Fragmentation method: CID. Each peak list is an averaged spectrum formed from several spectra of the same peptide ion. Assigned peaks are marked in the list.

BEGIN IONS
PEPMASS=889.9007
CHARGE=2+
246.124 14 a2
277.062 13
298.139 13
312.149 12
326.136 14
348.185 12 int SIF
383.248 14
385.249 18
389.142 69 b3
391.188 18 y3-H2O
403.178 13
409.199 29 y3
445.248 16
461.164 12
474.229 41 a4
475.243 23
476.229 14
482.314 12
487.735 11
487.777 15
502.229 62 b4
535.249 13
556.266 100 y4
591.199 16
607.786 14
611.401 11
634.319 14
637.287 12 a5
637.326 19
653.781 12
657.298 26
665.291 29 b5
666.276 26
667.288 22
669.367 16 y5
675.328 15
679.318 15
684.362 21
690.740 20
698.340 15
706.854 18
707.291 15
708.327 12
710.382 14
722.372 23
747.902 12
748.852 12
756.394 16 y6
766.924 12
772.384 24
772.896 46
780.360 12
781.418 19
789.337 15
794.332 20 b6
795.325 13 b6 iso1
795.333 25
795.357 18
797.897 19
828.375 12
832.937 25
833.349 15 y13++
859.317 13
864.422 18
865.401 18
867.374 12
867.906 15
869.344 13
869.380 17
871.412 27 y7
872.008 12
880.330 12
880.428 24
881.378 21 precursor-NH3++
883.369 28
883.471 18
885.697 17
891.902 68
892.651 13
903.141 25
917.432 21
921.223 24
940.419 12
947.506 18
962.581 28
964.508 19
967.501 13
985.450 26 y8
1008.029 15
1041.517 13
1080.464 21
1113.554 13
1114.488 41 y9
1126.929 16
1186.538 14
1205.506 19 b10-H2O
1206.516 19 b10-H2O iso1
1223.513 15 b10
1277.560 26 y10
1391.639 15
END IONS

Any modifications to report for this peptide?
Yes, record carbamidomethylation on C2.

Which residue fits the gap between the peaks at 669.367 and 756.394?
The match is serine (S): gap 87.027, residue mass 87.032.

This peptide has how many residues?
It has 14 residues.

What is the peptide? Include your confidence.
LC[+57.0215]DLYENDSIFDKF (confidence 0.99)

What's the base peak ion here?
The signal at m/z 556.266 corresponds to y4, namely the last 4 residues (FDKF), charge 1+.

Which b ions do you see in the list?
b3, b4, b5, b6 and b10.

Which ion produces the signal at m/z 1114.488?
The peak at m/z 1114.488 is assigned to y9, which represents the last 9 residues (ENDSIFDKF), charge 1+.